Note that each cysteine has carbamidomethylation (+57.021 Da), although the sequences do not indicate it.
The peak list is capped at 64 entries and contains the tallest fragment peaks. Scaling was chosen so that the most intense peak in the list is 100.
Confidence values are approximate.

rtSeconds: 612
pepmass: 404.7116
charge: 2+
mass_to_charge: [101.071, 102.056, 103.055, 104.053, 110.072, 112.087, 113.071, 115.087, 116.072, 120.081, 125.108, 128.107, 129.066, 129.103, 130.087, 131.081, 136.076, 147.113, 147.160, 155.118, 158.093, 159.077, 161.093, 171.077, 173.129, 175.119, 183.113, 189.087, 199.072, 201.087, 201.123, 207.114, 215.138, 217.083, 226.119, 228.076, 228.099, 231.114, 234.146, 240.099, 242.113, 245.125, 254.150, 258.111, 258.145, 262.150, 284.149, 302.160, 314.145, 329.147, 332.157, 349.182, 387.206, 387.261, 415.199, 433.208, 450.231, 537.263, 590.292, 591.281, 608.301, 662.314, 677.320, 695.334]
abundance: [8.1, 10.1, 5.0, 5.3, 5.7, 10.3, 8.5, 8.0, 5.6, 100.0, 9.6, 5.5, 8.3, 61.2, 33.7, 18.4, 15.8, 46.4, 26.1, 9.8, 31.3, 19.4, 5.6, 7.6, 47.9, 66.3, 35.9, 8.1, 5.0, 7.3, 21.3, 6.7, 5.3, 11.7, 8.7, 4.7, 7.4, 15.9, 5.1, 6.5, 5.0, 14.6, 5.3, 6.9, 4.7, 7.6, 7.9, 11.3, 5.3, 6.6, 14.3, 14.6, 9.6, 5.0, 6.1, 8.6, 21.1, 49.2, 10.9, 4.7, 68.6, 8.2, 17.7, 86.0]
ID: LSASTSSR
ID confidence: confident, 99%
PTMs: none
Precursor mass error: +0.0 ppm
Matched intensity: 52%
Bonds covered: 7 of 7
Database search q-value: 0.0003
Neutral mass: 807.409 Da
Order not fixed by the main ion series: none
Fragment ions:
* 112.087 = immonium R-NH3
* 131.081 = internal-SA-CO
* 158.093 = y1-NH3
* 159.077 = internal-SA
* 161.093 = internal-ST-CO
* 171.077 = internal-ST-H2O
* 173.129 = a2
* 175.119 = y1
* 183.113 = b2-H2O
* 189.087 = internal-ST
* 201.123 = b2
* 245.125 = y2-NH3
* 254.150 = b3-H2O
* 262.150 = y2
* 332.157 = y3-NH3
* 349.182 = y3
* 433.208 = y4-NH3
* 450.231 = y4
* 537.263 = y5
* 590.292 = y6-H2O
* 608.301 = y6
* 677.320 = y7-H2O
* 695.334 = y7

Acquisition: Source organism: Drosophila melanogaster. Pull-down of protein complexes from Drosophila adult head lysates with GFP-Trap agarose or GST antibody plus Protein A/G agarose; trypsin digestion; LC-MS/MS on Q Exactive; searched against UniProt Drosophila proteins. Recorded for this sample: extract: affinity pull-down. Proteins were digested with trypsin. MS/MS on Q Exactive, fragmentation by HCD.